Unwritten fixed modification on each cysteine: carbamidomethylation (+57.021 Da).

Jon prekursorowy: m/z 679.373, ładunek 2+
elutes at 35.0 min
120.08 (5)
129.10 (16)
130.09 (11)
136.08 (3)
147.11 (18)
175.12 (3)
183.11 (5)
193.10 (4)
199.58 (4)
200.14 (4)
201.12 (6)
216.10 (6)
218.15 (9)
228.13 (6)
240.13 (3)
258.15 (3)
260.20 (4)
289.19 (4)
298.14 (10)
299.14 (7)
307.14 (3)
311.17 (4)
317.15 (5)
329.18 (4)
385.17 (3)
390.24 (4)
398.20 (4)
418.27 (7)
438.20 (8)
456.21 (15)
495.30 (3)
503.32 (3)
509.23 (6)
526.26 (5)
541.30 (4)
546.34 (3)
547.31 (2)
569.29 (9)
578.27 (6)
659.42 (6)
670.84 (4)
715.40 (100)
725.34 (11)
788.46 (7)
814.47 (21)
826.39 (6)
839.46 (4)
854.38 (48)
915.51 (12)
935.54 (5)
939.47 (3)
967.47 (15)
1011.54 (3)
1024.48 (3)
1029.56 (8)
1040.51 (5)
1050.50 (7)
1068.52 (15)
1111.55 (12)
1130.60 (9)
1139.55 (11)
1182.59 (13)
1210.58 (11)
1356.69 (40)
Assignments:
* 147.11 = y1
* 260.20 = y2
* 418.27 = y4
* 547.31 = y5
* 715.40 = y7
* 814.47 = y8
* 915.51 = y9
* 1029.56 = y10
* 1130.60 = y11
* 228.13 = b3
* 329.18 = b4
* 129.10 = y1-H2O
* 130.09 = y1-NH3
* 311.17 = b4-H2O
* 526.26 = b6-H2O
* 200.14 = a3
* 240.13 = int(GVT-H2O)
* 258.15 = int(GVT)
* 298.14 = int(PAE)
* 299.14 = int(TNT-H2O)
* 317.15 = int(TNT)
* 385.17 = int(PAES)
* 456.21 = int(PAESA)
* 569.29 = int(PAESAI)
Proposed sequence: AGVTNTVPAESAIK
Probability: 99%
Elemental formula: C58H100N16O21; Theoretical neutral mass: 1356.7249 Da; Matched intensity: 47%; Cleavages seen: 9 of 13; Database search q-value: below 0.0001; Order not shown by the fragments: A1-V3, P8-A9, S11-A12
Looks chimeric with: RGYNSFEITAAK (2+), giving y2 218.15, y3 289.19, y4 390.24, y5 503.32, b5 578.27, b6 725.34, b7 854.38, b8 967.47, b9 1068.52, b10 1139.55, b11 1210.58

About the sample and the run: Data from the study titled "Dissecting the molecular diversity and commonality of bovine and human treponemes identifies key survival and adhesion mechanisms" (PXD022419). Experimental condition: organism: Treponema phagedenis; material: cell pellet. Peptides were generated by digestion with trypsin. Instrument = Q Exactive.